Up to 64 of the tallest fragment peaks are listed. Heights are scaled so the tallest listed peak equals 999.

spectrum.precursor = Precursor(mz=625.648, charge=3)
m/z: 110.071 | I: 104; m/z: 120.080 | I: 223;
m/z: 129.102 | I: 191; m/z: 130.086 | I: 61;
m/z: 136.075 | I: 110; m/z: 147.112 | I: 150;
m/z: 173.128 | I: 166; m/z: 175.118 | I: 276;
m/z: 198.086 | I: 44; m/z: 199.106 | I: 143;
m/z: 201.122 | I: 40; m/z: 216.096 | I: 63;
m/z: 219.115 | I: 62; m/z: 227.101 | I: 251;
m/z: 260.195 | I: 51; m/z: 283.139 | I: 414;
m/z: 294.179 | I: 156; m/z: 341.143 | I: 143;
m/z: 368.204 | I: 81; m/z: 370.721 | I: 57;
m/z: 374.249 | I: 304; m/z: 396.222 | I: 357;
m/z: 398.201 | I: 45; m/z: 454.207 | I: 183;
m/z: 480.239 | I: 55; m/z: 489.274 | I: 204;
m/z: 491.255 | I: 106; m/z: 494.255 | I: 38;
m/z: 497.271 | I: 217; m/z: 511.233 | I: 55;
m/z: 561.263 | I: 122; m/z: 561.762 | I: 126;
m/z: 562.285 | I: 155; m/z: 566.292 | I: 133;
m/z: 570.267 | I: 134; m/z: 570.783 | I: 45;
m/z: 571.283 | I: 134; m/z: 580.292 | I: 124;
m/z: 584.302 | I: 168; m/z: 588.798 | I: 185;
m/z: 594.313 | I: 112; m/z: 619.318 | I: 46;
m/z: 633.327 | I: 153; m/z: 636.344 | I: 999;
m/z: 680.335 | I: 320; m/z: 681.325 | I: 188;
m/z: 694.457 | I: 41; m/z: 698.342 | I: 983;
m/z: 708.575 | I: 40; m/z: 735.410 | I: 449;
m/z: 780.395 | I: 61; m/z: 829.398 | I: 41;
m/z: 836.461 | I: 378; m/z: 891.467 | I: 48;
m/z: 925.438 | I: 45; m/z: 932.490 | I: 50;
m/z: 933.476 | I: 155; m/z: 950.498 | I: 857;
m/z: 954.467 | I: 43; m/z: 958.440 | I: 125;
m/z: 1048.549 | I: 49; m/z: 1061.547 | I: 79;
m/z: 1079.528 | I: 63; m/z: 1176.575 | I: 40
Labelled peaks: y5 = 636.344 | y8 = 950.498 | y6 = 735.410 | y7 = 836.461 | y3 = 374.249 | y1 = 175.118 | F immonium = 120.080 | y4 = 489.274 | y8-NH3 = 933.476 | y6²⁺ = 368.204 | y8-H2O = 932.490 | y5-NH3 = 619.318
Ranked matches:
1. [Acetyl]-NQVAMNPQNTVFDAKR [0.90]
Mods: acetylation on the N-terminus
Calculated mass: 1873.9105 Da
Share of listed intensity explained: 36%
Bond coverage: 7 of 15
From protein: Heat shock 70 kDa protein 1-like (HSPA1L, P34931)
Position in protein: 59-74
Taxon: Homo sapiens
Measured neutral mass: 1873.922 Da

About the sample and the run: The sample derives from Homo sapiens. Protease for the digest: trypsin. Dissociation method: HCD.